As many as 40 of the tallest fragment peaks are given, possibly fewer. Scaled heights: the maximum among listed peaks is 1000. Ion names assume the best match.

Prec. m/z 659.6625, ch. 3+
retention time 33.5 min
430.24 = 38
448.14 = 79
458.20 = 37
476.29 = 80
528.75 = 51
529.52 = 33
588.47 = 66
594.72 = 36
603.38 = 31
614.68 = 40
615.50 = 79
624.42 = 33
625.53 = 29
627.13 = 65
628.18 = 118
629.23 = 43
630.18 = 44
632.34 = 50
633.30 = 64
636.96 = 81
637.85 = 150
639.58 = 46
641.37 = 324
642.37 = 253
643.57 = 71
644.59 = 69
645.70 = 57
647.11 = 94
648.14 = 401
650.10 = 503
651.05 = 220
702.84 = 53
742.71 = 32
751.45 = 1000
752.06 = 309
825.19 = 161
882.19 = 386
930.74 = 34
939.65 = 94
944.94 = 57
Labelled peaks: 603.38 y11^2, 702.84 y13^2 +AQ, 751.45 y14^2 +P, 825.19 y15^2 +F, 882.19 y16^2 +N, 939.65 y17^2 +D, 476.29 b4, 637.85 b12^2, 458.20 b4-18
Assignment: VDNFPAQTSQEGIGEKTR (confidence 0.90)
Mods: none | Formula: C83H133N25O31 | Matched intensity: 37% | Backbone bonds with an ion: 7 of 17 | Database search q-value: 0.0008 | Precursor neutral mass: 1975.966 Da

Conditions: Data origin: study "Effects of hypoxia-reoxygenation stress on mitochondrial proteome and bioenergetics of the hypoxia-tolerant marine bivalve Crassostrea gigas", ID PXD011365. The sample was sourced from Magallana gigas. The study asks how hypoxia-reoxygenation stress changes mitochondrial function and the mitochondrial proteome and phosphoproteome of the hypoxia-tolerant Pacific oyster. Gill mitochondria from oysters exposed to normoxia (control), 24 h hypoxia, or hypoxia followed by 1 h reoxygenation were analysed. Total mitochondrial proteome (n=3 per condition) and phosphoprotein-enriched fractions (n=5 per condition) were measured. Cleavage enzyme: trypsin. Which fragmentation method? CID. Expect fragment mass errors of up to 0.5 m/z.